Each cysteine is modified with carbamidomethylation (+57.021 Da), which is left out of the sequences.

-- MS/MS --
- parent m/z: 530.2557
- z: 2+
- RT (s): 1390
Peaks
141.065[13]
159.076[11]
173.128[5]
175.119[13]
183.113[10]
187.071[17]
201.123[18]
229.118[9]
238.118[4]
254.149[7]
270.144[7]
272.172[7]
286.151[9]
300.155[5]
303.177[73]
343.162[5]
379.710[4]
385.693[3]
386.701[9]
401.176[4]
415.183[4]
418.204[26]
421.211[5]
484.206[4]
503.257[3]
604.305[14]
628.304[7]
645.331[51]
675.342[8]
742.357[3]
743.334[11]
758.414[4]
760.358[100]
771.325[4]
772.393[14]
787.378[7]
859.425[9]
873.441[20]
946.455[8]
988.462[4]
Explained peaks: y1 175.119; y2 303.177; y3 418.204; y5 645.331; y6 760.358; y7 873.441; y8 988.462; b2 187.071; b3 300.155; b4 415.183; y2-NH3 286.151; y3-NH3 401.176; y5-NH3 628.304; y6-NH3 743.334; a2 159.076; int DI-CO 201.123; int DI 229.118; int IDN 343.162
Best match: ADIDNIDQR
Certainty: 99%
Alternative assignments: none
PTMs: none | Calculated mass: 1058.4993 Da | Share of listed intensity explained: 72% | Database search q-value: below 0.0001 | Protein's organism: Flavobacterium johnsoniae | Observed mass: 1058.497 Da

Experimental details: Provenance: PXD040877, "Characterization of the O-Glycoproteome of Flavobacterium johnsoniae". The sample comes from Flavobacterium johnsoniae UW101. Proteins were subjected to digestion with trypsin. Instrument = Orbitrap Fusion Lumos.